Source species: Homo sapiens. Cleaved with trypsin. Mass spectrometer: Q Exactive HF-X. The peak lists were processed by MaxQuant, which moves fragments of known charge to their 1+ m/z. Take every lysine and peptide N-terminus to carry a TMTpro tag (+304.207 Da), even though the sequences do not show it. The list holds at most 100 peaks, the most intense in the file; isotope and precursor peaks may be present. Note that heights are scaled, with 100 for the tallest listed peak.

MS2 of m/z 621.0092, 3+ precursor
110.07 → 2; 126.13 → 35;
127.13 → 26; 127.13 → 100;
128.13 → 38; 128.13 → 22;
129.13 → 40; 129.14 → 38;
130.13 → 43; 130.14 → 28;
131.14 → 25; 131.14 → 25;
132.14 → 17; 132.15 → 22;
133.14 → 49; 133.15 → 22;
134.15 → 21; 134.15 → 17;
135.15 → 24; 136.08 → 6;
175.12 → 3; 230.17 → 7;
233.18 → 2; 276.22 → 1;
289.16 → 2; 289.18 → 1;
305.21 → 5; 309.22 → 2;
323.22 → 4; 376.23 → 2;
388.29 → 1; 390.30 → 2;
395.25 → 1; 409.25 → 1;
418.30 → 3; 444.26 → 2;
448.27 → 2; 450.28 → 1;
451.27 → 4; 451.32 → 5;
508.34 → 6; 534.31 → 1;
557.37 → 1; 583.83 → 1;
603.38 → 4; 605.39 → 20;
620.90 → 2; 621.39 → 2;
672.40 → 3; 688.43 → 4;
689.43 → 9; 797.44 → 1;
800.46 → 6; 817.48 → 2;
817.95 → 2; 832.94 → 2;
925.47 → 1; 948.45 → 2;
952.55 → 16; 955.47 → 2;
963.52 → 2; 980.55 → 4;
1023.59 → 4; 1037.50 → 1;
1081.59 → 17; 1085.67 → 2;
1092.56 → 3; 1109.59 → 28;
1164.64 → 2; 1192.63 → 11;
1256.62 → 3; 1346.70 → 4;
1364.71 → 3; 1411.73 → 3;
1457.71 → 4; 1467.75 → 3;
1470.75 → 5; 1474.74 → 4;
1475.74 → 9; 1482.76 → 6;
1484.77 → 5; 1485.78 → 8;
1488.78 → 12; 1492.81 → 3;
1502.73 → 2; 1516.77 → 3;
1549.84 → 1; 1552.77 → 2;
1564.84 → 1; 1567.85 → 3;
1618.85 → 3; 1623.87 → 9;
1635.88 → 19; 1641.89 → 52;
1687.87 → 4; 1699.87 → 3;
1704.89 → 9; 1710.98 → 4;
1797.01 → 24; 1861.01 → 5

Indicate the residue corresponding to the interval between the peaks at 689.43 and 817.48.
The separation is 128.05, consistent with glutamine (Q) at residue mass 128.06.

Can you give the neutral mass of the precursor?
Take the m/z, subtract 1.00728, multiply what remains by 3, and you get 1860.006 Da.

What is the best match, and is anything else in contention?
IRDQYEM(ox)PGK [high]

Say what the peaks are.
126.13 (reporter ion) | 127.13 (reporter ion) | 127.13 (reporter ion) | 128.13 (reporter ion) | 128.13 (reporter ion) | 129.13 (reporter ion) | 129.14 (reporter ion) | 130.13 (reporter ion) | 130.14 (reporter ion) | 131.14 (reporter ion) | 131.14 (reporter ion) | 132.14 (reporter ion) | 132.15 (reporter ion) | 133.14 (reporter ion) | 133.15 (reporter ion) | 134.15 (reporter ion) | 134.15 (reporter ion) | 135.15 (reporter ion) | 136.08 (Y immonium) | 305.21 (tag ion) | 390.30 (a1) | 409.25 (b4++) | 418.30 (b1) | 451.32 (y1) | 508.34 (y2) | 557.37 (b2-NH3) | 605.39 (y3) | 672.40 (b3-NH3) | 688.43 (y4-CH4SO) | 689.43 (b3) | 800.46 (b4-NH3) | 817.48 (b4) | 952.55 (a5) | 963.52 (b5-NH3) | 980.55 (b5) | 1081.59 (a6) | 1092.56 (b6-NH3) | 1109.59 (b6) | 1192.63 (b7-CH4SO) | 1256.62 (b7) | 1346.70 (b9-CH4SO) | 1861.01 (prec)

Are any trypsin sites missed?
1 missed, following R2.

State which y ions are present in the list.
y1, y2 and y3.